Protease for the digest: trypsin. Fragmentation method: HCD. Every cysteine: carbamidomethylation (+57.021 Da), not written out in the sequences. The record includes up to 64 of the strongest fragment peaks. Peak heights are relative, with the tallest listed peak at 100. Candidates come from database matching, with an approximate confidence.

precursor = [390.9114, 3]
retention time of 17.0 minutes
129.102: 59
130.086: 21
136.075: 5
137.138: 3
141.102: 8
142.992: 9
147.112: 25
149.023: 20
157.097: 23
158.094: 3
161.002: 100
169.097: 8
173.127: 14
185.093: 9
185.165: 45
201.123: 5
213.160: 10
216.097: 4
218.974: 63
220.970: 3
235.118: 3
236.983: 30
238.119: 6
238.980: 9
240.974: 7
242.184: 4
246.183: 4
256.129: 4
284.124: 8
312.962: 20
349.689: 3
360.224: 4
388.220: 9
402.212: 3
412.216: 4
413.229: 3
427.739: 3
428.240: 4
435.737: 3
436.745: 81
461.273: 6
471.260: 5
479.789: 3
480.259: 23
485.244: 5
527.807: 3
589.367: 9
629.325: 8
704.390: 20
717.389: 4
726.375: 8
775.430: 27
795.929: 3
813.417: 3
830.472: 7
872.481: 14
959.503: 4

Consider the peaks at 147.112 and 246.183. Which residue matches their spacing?
The observed gap, 99.071, agrees with the residue mass of valine (V), 99.068.

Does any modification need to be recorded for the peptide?
No modification to report.

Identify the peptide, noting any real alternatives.
- VLKIDKNNVK [99%]

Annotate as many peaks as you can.
129.102: y1-H2O+, 185.165: a2+, 147.112: y1+, 130.086: y1-NH3+, 213.160: b2+, 830.472: y7+, 360.224: y3+, 717.389: y6+, 246.183: y2+, 479.789: y8++
Apparently also in the isolation window: VLSPADKTNVK/3 at m/z 391.23, with 461.273: y4+, 589.367: y5+, 704.390: y6+, 775.430: y7+, 872.481: y8+